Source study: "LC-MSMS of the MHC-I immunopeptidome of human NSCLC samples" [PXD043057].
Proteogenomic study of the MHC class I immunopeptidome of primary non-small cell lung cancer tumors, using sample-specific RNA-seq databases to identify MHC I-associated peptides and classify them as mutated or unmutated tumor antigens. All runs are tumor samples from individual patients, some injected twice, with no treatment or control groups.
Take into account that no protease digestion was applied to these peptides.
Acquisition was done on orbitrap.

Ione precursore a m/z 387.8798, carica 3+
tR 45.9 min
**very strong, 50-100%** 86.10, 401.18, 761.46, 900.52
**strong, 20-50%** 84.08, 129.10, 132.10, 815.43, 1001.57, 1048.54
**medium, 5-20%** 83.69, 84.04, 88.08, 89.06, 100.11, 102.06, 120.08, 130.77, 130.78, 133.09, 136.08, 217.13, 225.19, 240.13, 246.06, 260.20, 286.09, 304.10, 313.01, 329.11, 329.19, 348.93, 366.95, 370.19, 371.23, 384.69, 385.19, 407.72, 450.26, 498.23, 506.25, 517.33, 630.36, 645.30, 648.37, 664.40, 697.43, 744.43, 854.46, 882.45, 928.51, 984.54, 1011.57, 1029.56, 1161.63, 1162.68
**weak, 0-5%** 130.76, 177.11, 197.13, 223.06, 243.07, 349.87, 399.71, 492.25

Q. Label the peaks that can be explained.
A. 132.10 -> y1+ | 260.20 -> y2+ | 517.33 -> y4+ | 664.40 -> y5+ | 761.46 -> y6+ | 401.18 -> b3+ | 498.23 -> b4+ | 645.30 -> b5+ | 371.23 -> y3-H2O+ | 744.43 -> y6-NH3+ | 1161.63 -> prec+ | 630.36 -> int. PFKEK | 84.04 -> E-H2O immonium | 84.08 -> K-NH3 immonium | 86.10 -> L/I immonium | 102.06 -> E immonium | 120.08 -> F immonium

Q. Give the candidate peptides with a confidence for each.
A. REDPFKEKL
Confidence in the match: firm, 99%

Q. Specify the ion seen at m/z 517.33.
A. At m/z 517.33 the ion is y4+, which denotes the last 4 residues (KEKL), charge 1+.

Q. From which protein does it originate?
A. Interferon-induced helicase C domain-containing protein 1 (IFIH1, Q9BYX4), residues 546 to 554.

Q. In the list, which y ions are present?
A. y1, y2, y4, y5 and y6.

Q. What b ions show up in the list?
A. b3, b4 and b5.